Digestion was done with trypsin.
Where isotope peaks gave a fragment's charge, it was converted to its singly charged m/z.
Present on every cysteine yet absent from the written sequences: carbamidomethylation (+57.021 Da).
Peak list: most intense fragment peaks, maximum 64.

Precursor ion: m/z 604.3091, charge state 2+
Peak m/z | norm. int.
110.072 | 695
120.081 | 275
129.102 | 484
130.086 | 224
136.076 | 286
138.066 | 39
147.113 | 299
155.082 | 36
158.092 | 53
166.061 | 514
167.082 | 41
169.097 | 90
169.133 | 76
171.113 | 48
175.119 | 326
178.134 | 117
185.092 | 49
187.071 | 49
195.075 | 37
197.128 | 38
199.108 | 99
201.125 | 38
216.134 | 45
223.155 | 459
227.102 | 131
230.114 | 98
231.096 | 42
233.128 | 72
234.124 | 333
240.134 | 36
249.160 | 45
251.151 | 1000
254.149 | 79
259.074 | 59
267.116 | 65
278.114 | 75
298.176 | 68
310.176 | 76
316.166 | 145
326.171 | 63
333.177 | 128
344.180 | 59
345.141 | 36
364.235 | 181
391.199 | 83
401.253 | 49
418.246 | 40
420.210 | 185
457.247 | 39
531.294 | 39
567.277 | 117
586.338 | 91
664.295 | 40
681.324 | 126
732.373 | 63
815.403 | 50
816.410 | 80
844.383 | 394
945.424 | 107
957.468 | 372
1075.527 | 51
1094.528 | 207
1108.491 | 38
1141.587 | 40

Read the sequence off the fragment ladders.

Given a precursor m/z of 604.3091 and a charge of 2+, the neutral mass equals 1206.604 Da.

The y series goes from the C-terminus, and its starting value is water plus a proton (19.018):
y1 147.113: +128.095 = K
y(n) 333.177: +186.064 = a gap, perhaps W, or A + D, or E + G
y(n) 420.210: +87.033 = S
y(n) 567.277: +147.067 = F
y(n) 681.324: +114.047 = N
y(n) 844.383: +163.059 = Y
y(n) 957.468: +113.085 = L/I
y(n) 1094.528: +137.060 = H
From: last y ion; to: whole peptide (MH+); difference: 113.08 = L/I

For the b series, read from the N-terminus and start from a proton (1.007):
b2 251.151: +250.144 = a gap, perhaps H + L/I
b3 364.235: +113.084 = L/I

Combined: LHLYNFS<gap 186.064>K. These steps give only the mass of each gap. Read L as L or I.

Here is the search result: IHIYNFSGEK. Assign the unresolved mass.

186.064 = GE (calculated 186.064)
Total: 1206.603 Da calculated, 1206.604 Da from the precursor.

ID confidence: 0.99
Marked peaks:
| m/z | ion |
|---|---|
| 110.072 | H immonium |
| 120.081 | F immonium |
| 129.102 | y1-18 |
| 130.086 | y1-17 |
| 136.076 | Y immonium |
| 147.113 | y1 |
| 187.071 | int(GE) |
| 223.155 | a2 |
| 251.151 | b2 |
| 278.114 | int(YN) |
| 333.177 | y3 |
| 364.235 | b3 |
| 391.199 | int(IYN) |
| 420.210 | y4 |
| 567.277 | y5 |
| 664.295 | y6-17 |
| 681.324 | y6 |
| 844.383 | y7 |
| 957.468 | y8 |
| 1094.528 | y9 |